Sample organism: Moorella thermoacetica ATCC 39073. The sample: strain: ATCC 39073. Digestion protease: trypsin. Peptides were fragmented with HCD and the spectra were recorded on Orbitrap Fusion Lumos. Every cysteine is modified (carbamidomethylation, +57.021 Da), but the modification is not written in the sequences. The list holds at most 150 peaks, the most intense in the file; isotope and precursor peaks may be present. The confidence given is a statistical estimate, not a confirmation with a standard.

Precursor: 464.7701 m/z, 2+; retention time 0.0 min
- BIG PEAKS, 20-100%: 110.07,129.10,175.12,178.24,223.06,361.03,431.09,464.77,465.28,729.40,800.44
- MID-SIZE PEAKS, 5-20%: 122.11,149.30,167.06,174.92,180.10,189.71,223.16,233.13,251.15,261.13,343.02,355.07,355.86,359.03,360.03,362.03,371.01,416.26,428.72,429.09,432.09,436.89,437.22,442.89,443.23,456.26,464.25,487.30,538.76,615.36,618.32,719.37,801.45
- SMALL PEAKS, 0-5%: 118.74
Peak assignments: 464.77 [parent++] | 465.28 [parent++ iso1] | 800.44 [y7] | 729.40 [y6] | 175.12 [y1] | 456.26 [parent-NH3++] | 487.30 [y4] | 801.45 [y7 iso1] | 615.36 [y5] | 416.26 [y3]
Rank 1: KANQAIQR
Estimated probability: 0.99
Mods: none; Molecular formula: C38H69N15O12; Precursor error: +0.7 ppm; Neutral mass: 927.526 Da; Residues the ladder does not order: I6-Q7